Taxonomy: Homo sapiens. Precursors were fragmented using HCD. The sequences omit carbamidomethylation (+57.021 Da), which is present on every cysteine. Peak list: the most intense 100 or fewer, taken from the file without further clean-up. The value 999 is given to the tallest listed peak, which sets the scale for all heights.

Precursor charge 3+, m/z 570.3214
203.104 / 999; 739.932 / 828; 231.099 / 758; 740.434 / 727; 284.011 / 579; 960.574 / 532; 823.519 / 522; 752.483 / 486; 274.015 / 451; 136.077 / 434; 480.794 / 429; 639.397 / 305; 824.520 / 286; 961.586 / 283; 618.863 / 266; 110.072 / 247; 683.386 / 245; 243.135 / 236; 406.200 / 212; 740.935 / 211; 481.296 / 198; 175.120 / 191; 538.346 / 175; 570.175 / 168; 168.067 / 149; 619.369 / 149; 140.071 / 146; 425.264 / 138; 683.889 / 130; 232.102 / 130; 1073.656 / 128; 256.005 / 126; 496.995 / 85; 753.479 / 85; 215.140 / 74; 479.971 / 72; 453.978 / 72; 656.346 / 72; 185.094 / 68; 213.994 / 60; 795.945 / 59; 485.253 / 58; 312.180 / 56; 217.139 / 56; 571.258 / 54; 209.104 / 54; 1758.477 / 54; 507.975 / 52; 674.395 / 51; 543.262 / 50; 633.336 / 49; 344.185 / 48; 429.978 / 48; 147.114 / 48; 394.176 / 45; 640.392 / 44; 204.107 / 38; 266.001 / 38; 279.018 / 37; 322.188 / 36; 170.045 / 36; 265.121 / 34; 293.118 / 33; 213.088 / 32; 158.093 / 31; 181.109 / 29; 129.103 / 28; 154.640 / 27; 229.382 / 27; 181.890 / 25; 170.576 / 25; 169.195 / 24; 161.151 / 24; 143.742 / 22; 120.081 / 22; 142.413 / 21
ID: TELEYIHALTLLHR [99%]
PTMs: none | Chemical formula: C78H125N21O22 | Error: +6.8 ppm | Explained intensity: 76% | Source protein: Exocyst complex component 4 (EXOC4, Q96A65) | Precursor neutral mass: 1707.942 Da
Annotation:
203.10: a2
739.93: y12²⁺
231.10: b2
740.43: y12²⁺+i
960.57: y8
823.52: y7
752.48: y6
136.08: Imm-Y
480.79: y8²⁺
639.40: y5
824.52: y7+i
961.59: y8+i
618.86: y10²⁺
110.07: Imm-H
683.39: y11²⁺
243.14: internal EL
406.20: internal LEY
740.94: y12²⁺+2i
481.30: y8²⁺+i
175.12: y1
538.35: y4
619.37: y10²⁺+i
425.26: y3
683.89: y11²⁺+i
232.10: b2+i
1073.66: y9
215.14: internal LT
795.95: y13-NH3²⁺
485.25: internal YIHA
312.18: y2
209.10: internal HA
543.26: internal EYIH
344.19: b3
204.11: a2+i
322.19: internal IHA
213.09: b2-H2O
158.09: y1-NH3
181.11: internal HA-CO